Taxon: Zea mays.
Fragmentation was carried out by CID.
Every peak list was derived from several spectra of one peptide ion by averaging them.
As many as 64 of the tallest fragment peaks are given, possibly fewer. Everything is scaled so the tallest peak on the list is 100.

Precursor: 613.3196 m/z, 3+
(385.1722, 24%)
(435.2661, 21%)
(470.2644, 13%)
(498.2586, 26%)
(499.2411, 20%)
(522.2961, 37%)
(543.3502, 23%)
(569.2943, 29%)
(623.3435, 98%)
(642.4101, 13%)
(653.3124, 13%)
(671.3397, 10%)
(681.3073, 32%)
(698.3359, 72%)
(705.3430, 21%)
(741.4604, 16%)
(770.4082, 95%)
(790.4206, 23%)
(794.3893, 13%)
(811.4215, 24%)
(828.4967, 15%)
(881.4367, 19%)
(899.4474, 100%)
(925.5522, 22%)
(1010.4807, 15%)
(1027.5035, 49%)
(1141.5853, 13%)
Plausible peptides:
- AQNALAEIQEFTSFLR | 99%
PTMs: none | Theoretical neutral mass: 1836.9370 Da | Matched intensity: 78% | Cleavages seen: 10 of 15
What each peak is: 435.2661 y3, 522.2961 y4, 623.3435 y5, 770.4082 y6, 899.4474 y7, 1027.5035 y8, 385.1722 b4, 498.2586 b5, 569.2943 b6, 698.3359 b7, 811.4215 b8, 881.4367 y7-H2O, 1010.4807 y8-NH3, 681.3073 b7-NH3, 794.3893 b8-NH3, 470.2644 a5